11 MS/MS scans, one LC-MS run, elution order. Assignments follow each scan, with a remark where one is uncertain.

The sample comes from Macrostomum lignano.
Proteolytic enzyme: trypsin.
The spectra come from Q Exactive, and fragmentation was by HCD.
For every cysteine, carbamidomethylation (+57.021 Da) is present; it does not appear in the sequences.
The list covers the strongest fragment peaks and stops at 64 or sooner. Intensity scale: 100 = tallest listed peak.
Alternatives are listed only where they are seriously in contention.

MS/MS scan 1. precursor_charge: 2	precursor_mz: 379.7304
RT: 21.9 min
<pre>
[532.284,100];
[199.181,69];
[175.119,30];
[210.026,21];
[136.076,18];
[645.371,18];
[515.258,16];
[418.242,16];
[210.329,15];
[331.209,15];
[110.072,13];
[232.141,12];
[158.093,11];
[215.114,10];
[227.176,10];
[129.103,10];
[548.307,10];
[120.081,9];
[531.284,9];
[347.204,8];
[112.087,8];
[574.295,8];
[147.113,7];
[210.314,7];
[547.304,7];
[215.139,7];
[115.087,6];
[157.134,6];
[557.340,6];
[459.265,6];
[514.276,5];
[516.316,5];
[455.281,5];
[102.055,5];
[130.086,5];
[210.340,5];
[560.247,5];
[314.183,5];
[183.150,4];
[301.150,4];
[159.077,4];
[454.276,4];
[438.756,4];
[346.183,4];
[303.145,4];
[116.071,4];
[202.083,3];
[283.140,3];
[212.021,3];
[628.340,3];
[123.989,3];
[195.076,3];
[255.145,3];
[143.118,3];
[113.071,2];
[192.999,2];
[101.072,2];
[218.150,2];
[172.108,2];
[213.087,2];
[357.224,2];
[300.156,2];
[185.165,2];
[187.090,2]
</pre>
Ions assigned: immonium R-NH3 112.087, y1-NH3 158.093, y1 175.119, a2 199.181, internal NS 202.083, y2-NH3 215.114, b2 227.176, y2 232.141, internal NSV-H2O 283.140, internal NSV 301.150, y3-NH3 314.183, y3 331.209, y4 418.242, y5-H2O 514.276, y5-NH3 515.258, y5 532.284, y6-NH3 628.340, y6 645.371
Shortlist: {"LINSVGR": "95%"}
Matched intensity: 57%
Backbone bonds with an ion: 6 of 6
Residues whose order the peaks leave open: none

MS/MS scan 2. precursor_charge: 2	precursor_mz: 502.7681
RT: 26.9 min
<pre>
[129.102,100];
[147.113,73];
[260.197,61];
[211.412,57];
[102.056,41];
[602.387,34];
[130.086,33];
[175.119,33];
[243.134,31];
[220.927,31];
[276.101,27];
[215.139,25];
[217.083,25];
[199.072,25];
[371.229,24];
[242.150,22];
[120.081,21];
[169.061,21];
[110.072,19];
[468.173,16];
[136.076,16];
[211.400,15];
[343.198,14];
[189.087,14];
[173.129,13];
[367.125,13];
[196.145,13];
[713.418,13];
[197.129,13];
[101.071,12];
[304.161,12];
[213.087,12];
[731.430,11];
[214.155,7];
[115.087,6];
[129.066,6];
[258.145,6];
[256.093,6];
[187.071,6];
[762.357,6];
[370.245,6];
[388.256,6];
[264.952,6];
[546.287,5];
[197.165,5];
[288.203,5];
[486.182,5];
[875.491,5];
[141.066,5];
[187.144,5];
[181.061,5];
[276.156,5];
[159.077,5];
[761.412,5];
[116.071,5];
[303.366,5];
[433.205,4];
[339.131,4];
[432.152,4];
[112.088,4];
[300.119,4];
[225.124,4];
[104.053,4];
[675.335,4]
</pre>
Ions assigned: a1 102.056, y1-H2O 129.102, y1-NH3 130.086, y1 147.113, a2 189.087, b2-H2O 199.072, b2 217.083, b3-H2O 256.093, y5 602.387, y6-H2O 713.418, y6 731.430, y8 875.491
Shortlist: {"ESGEVKEVK": "85%"}
Matched intensity: 36%
Backbone bonds with an ion: 5 of 8
Organism: Macrostomum lignano
Residues whose order the peaks leave open: V5-V8

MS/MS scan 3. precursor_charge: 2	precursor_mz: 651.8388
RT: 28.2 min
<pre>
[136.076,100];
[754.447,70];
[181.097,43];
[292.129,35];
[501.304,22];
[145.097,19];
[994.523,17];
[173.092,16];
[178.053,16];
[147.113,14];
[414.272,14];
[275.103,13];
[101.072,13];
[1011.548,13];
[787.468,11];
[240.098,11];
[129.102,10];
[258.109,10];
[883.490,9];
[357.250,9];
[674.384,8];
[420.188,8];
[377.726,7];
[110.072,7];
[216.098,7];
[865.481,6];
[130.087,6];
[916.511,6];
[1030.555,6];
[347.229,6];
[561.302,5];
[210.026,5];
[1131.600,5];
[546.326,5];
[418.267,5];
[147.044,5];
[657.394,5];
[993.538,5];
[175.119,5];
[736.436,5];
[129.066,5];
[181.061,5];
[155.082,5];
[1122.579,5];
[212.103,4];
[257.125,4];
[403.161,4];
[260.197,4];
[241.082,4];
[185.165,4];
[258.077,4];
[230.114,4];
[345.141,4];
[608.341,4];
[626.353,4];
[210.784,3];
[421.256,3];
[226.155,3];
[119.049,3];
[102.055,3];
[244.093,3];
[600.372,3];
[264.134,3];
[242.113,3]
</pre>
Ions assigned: no assignments
Shortlist: no reliable match
A peptide near this m/z would explain some peaks: TATNELQQASLK [z=2] - y1 147.113, b2 173.092, y2 260.197, y3 347.229, y4 418.267, y5 546.326, y6 674.384, y7 787.468, y8 916.511, y9 1030.555, y10 1131.600

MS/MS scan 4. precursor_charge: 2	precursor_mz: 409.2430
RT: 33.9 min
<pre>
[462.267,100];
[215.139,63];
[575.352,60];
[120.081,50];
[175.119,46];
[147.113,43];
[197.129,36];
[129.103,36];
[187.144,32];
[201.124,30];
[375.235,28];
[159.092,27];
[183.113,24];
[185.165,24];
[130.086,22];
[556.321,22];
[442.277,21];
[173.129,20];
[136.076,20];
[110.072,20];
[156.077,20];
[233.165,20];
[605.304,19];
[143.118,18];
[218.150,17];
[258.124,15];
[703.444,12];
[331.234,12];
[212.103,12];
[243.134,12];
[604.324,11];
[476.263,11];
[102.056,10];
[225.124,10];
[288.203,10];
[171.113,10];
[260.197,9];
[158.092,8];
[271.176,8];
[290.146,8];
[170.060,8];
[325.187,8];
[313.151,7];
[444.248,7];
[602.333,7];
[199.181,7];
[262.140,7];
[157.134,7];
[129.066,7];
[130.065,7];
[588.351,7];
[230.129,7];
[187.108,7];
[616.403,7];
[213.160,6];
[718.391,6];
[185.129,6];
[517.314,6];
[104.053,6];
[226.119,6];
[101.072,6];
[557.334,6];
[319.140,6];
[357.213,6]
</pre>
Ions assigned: a1 102.056, y1-NH3 158.092, y1 175.119, a2 215.139, b2-H2O 225.124, b2 243.134, y2-NH3 271.176, y2 288.203, y3 375.235, y4 462.267, y5 575.352
Shortlist: {"ELLSSIR": "90%"}
Matched intensity: 31%
Backbone bonds with an ion: 5 of 6
Residues whose order the peaks leave open: E1-L2

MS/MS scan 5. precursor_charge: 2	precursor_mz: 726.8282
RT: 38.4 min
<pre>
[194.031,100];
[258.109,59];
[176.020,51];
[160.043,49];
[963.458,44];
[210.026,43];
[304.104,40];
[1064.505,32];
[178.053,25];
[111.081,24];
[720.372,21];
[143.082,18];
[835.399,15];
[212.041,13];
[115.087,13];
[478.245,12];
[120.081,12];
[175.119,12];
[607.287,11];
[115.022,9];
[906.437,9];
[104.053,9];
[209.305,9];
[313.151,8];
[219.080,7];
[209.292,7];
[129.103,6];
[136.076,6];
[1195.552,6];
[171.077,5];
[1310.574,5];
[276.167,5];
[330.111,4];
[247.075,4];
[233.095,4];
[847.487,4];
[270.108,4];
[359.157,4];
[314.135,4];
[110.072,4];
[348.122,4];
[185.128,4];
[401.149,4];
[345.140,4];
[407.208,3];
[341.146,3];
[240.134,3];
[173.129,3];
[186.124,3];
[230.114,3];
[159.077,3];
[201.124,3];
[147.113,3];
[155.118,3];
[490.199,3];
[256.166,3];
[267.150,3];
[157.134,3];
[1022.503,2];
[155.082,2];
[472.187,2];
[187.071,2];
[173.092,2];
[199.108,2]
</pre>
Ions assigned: no assignments
Shortlist: unidentified

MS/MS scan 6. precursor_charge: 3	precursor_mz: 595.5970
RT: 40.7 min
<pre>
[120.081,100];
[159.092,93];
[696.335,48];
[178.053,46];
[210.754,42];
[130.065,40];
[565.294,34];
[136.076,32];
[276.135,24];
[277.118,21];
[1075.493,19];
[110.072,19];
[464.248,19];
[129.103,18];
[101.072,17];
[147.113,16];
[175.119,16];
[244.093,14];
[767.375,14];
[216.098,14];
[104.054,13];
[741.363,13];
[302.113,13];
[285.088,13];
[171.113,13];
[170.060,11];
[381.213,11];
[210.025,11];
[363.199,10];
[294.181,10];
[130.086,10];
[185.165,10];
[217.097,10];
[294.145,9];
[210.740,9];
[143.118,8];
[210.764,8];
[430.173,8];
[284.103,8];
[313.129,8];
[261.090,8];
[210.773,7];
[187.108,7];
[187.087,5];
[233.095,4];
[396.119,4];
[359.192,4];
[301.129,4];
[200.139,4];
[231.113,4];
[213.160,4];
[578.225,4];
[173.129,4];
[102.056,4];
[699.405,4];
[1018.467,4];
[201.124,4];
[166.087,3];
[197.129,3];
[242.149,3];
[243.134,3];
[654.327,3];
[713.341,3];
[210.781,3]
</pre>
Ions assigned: no assignments
Shortlist: unassigned

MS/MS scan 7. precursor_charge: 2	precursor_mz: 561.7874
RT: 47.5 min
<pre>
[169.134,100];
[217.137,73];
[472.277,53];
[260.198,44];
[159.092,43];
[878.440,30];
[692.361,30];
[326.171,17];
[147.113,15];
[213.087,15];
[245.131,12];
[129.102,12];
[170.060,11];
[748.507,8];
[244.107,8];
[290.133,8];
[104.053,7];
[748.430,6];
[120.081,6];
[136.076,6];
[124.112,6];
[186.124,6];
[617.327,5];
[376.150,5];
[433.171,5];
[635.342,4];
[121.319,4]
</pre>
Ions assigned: no assignments
Shortlist: unidentified

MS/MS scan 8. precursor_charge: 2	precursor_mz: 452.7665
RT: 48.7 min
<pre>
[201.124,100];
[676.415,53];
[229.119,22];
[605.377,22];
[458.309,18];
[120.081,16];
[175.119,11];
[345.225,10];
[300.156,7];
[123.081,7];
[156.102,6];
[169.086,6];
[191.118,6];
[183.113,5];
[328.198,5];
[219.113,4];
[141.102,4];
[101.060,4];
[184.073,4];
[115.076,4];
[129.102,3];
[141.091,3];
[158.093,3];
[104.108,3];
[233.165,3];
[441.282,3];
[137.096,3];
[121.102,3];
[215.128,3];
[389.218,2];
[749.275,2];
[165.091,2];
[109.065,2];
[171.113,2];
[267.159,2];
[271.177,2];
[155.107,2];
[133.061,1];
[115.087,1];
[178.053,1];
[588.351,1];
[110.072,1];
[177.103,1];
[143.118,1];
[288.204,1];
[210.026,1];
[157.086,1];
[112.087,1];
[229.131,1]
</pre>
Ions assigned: immonium R-NH3 112.087, immonium F 120.081, internal IG-CO 143.118, y1-NH3 158.093, internal IG 171.113, y1 175.119, internal AF-CO 191.118, a2 201.124, internal AF 219.113, b2 229.119, y2-NH3 271.177, y2 288.204, b3 300.156, y3-NH3 328.198, y3 345.225, internal AFIG 389.218, y4-NH3 441.282, y4 458.309, y5-NH3 588.351, y5 605.377, y6 676.415
Shortlist: {"DIAFIGLR": "95%"}
Matched intensity: 78%
Backbone bonds with an ion: 6 of 7
Residues whose order the peaks leave open: D1-I2

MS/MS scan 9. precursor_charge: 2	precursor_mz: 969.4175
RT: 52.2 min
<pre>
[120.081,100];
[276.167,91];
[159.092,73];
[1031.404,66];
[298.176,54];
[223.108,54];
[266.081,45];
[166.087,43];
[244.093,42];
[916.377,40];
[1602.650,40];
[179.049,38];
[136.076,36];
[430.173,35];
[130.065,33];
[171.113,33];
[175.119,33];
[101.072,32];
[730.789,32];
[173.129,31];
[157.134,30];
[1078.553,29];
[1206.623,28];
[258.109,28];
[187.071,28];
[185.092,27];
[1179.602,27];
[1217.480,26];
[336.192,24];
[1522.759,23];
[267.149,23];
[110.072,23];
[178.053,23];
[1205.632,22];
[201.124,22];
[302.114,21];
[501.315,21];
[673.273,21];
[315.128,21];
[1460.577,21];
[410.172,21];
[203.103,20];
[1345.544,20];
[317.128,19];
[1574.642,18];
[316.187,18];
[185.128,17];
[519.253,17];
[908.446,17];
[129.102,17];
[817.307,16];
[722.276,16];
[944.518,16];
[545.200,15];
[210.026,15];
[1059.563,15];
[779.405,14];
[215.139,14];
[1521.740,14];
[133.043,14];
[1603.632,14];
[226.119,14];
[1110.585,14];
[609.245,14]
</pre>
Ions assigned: no assignments
Shortlist: no reliable match
A peptide near this m/z would explain some peaks: FFDANYTGIEYDALAAR [z=2] - y1 175.119, b3 410.172, y5 501.315, y7 779.405, y8 908.446, b8 916.377, y10 1078.553, y11 1179.602

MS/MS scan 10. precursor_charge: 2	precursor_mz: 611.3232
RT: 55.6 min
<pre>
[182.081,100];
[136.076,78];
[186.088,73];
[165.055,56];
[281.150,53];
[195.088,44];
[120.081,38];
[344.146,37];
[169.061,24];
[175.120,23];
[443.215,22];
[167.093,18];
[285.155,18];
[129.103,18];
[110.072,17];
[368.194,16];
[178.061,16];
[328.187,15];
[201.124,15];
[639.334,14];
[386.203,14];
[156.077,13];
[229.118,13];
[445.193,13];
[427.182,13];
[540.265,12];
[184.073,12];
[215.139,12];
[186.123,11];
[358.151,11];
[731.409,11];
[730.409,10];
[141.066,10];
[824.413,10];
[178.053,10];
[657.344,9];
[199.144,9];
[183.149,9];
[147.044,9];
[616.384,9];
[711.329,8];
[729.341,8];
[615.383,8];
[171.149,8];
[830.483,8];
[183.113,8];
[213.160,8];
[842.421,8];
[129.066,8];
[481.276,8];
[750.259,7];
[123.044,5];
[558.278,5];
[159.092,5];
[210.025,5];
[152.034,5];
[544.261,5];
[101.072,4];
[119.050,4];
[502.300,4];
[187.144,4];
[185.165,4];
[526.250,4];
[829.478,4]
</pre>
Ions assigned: no assignments
Shortlist: unassigned

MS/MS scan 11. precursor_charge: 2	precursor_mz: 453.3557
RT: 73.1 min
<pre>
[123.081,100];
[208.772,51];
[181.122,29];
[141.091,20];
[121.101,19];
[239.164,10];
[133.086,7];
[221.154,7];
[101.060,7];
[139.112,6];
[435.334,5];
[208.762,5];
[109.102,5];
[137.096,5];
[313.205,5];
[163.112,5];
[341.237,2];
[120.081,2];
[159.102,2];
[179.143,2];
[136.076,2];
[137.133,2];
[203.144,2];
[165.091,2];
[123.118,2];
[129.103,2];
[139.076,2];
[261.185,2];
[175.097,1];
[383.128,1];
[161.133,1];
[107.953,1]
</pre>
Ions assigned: no assignments
Shortlist: no peptide assigned